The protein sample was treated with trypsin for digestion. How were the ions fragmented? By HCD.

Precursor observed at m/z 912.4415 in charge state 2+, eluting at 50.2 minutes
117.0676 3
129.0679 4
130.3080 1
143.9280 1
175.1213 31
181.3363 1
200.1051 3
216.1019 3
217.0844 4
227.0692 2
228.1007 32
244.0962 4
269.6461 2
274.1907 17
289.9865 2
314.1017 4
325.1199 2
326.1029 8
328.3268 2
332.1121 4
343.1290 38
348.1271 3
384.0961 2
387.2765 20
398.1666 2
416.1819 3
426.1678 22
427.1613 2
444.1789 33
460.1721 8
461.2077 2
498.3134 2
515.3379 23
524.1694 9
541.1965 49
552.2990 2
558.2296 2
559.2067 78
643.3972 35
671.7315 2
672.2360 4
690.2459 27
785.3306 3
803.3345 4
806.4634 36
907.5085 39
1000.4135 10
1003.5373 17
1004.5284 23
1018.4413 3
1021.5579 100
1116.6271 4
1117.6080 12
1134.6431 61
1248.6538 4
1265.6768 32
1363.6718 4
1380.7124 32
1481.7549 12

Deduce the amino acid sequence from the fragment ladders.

With a charge of 2+, the precursor at m/z 912.4415 amounts to 1822.868 Da as a neutral molecule.

y ions read from the C-terminal end; the starting point is water plus a proton (19.018):
y1 175.1213: +156.1035 = R
y2 274.1907: +99.0694 = V
y3 387.2765: +113.0858 = L/I
y4 515.3379: +128.0614 = Q
y5 643.3972: +128.0593 = Q
y6 806.4634: +163.0662 = Y
y7 907.5085: +101.0451 = T
y8 1021.5579: +114.0494 = N
y9 1134.6431: +113.0852 = L/I
y10 1265.6768: +131.0337 = M
y11 1380.7124: +115.0356 = D
y12 1481.7549: +101.0425 = T
Remaining mass between the last y ion and MH+: 342.12 = a stretch of undetermined residues

We read the b series from the N-terminus, starting from a proton (1.007):
b(n) 228.1007: +227.0934 = a stretch of undetermined residues
b(n) 343.1290: +115.0283 = D
b(n) 444.1789: +101.0499 = T
b(n) 559.2067: +115.0278 = D
b(n) 690.2459: +131.0392 = M
b(n) 803.3345: +113.0886 = L/I

These singly charged ions give only part of the sequence: [gap 227.0934]DTDMLNTYQQLVR. Read L as L or I.

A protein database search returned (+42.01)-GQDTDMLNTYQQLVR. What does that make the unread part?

227.0934: (+42.01)-GQ, 227.091 by calculation
Total: 1822.852 Da calculated, 1822.868 Da from the precursor.

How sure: high
Ions assigned:
m/z 175.1213: y1
m/z 200.1051: a2
m/z 216.1019: int. NT
m/z 217.0844: int. DT
m/z 228.1007: b2
m/z 244.0962: int. QD
m/z 274.1907: y2
m/z 314.1017: int. DTD-H2O
m/z 325.1199: b3-H2O
m/z 326.1029: b3-NH3
m/z 332.1121: int. DTD
m/z 343.1290: b3
m/z 348.1271: int. TDM
m/z 387.2765: y3
m/z 416.1819: a4
m/z 426.1678: b4-H2O
m/z 444.1789: b4
m/z 460.1721: int. QDTD
m/z 498.3134: y4-NH3
m/z 515.3379: y4
m/z 541.1965: b5-H2O
m/z 559.2067: b5
m/z 643.3972: y5
m/z 672.2360: b6-H2O
m/z 690.2459: b6
m/z 785.3306: b7-H2O
m/z 803.3345: b7
m/z 806.4634: y6
m/z 907.5085: y7
m/z 1000.4135: b9-H2O
m/z 1003.5373: y8-H2O
m/z 1004.5284: y8-NH3
m/z 1021.5579: y8
m/z 1116.6271: y9-H2O
m/z 1117.6080: y9-NH3
m/z 1134.6431: y9
m/z 1248.6538: y10-NH3
m/z 1265.6768: y10
m/z 1380.7124: y11
m/z 1481.7549: y12